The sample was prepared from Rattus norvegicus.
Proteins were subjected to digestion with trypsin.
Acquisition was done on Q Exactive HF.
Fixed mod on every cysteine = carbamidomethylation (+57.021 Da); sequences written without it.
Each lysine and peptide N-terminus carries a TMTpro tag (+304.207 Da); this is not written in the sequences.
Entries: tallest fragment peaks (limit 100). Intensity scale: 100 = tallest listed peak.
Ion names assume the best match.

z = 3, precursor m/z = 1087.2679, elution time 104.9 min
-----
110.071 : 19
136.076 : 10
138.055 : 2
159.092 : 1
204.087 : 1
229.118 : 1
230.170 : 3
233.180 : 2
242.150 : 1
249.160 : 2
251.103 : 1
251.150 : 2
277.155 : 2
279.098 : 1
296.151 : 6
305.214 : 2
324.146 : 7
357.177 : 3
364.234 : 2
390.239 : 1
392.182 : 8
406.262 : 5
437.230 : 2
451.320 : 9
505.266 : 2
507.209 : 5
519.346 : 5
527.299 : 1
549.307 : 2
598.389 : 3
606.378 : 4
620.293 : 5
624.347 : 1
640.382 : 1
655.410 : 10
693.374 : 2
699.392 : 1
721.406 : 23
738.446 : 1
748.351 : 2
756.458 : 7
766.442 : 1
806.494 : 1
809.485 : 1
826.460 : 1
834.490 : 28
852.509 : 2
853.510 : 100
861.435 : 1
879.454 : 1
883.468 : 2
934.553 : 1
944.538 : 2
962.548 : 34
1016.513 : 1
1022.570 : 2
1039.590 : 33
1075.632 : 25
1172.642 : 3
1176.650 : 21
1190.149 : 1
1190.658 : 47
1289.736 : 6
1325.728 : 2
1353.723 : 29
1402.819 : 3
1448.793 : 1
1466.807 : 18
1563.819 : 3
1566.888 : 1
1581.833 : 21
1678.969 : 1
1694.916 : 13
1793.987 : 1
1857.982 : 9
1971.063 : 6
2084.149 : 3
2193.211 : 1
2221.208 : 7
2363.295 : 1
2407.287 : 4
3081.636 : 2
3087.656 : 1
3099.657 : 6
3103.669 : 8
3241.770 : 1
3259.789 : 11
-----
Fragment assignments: 110.071 = imm H | 136.076 = imm Y | 159.092 = imm W | 229.118 = internal DL | 242.150 = internal LQ | 249.160 = internal YL-28 | 251.103 = internal DY-28 | 251.150 = internal IH | 277.155 = internal YL | 279.098 = internal DY | 296.151 = internal HW-28 | 305.214 = intact tag | 324.146 = internal HW | 357.177 = internal DLQ | 364.234 = internal LIH | 390.239 = internal LYL | 392.182 = internal LDY | 406.262 = b1 | 437.230 = internal IHW | 451.320 = y1 | 505.266 = internal LDYL | 507.209 = internal DYLD | 519.346 = b2 | 527.299 = internal YLIH | 598.389 = y2 | 606.378 = b3 | 655.410 = y3 | 721.406 = b4 | 738.446 = y4-18 | 756.458 = y4 | 806.494 = a5 | 834.490 = b5 | 853.510 = y5 | 934.553 = a6 | 944.538 = b6-18 | 962.548 = b6 | 1022.570 = y6-17 | 1039.590 = y6 | 1075.632 = b7 | 1172.642 = b8-18 | 1176.650 = y7 | 1190.658 = b8 | 1289.736 = y8 | 1325.728 = a9 | 1353.723 = b9 | 1402.819 = y9 | 1448.793 = b10-18 | 1466.807 = b10 | 1563.819 = b11-18 | 1581.833 = b11 | 1678.969 = y11 | 1694.916 = b12 | 1793.987 = y12 | 1857.982 = b13 | 1971.063 = b14 | 2084.149 = b15 | 2193.211 = a16 | 2221.208 = b16 | 2407.287 = b17 | 3259.789 = precursor
Hits:
#1 TLSDLQLDYLDLYLIHWPTGFK (99%)
Modified residues: only the fixed ones; Chemical formula: C143[13C]14H237N29[15N]4O41; Theoretical neutral mass: 3258.7826 Da; Error: -0.2 ppm; Bond coverage: 21 of 21; Stretches of unproven order: none